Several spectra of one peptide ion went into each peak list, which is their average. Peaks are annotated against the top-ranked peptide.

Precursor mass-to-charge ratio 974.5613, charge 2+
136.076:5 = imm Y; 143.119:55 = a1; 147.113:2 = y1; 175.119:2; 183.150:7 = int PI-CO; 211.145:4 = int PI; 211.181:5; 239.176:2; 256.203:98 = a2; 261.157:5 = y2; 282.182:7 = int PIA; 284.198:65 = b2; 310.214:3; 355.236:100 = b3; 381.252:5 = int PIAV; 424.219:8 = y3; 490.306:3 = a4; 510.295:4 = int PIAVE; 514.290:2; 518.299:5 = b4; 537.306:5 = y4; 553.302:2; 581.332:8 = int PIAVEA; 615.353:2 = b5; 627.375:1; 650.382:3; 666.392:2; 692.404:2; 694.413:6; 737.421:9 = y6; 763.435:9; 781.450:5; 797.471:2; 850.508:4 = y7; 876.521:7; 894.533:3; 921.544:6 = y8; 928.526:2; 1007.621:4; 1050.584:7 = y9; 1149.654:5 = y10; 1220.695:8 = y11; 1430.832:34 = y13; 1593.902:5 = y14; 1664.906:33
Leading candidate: (+57.02)-LIAYPIAVEALSLIYNK
ID confidence: almost certain, 99%
Elemental formula: C93H150N20O25
Bond coverage: 14 of 16
Taxon: Escherichia coli
Stretches of unproven order: L1-I2, S12-L13

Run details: Sample source (organism): Escherichia coli. Fragmentation was carried out by HCD.